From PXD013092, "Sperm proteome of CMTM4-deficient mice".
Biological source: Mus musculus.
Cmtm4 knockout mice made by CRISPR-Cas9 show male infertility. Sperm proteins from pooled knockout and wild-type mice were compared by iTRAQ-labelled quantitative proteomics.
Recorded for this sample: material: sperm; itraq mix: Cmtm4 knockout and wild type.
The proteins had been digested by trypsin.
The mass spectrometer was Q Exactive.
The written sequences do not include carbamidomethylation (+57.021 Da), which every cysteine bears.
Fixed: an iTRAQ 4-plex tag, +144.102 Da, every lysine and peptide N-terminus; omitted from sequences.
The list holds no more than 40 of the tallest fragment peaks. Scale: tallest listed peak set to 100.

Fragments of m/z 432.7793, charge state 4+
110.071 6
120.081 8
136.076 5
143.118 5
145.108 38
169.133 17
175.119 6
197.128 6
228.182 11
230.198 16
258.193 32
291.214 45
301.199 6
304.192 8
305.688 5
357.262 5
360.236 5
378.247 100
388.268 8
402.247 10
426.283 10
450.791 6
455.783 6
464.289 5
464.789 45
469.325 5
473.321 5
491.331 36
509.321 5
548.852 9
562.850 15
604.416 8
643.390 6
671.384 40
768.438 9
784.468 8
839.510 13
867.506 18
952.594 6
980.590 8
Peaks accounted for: 291.214 y1 +K; 378.247 y2 +S; 491.331 y3 +L; 604.416 y4 +L; 258.193 b1 +L; 426.283 b3 +PA; 464.789 b6++ +TEK; 562.850 b8++ +PV; 360.236 y2-H2O; 473.321 y3-H2O; 509.321 b4-H2O; 455.783 b6-H2O++; 230.198 a1; 169.133 internal PV-CO; 197.128 internal PV; 402.247 internal EK; 469.325 internal KPV; 671.384 internal PATEK; 768.438 internal PATEKP; 145.108 tag ion
Assignment: LPATEKPVLLSK (99%)
Chemical formula: C72[13C]9H142N17[15N]3O20
Monoisotopic mass: 1727.0922 Da
Error: -2.4 ppm
Backbone bonds with an ion: 7 of 11
Source protein: Hypoxia up-regulated protein 1 (Hyou1, Q9JKR6)
Organism: Mus musculus
Precursor neutral mass: 1727.088 Da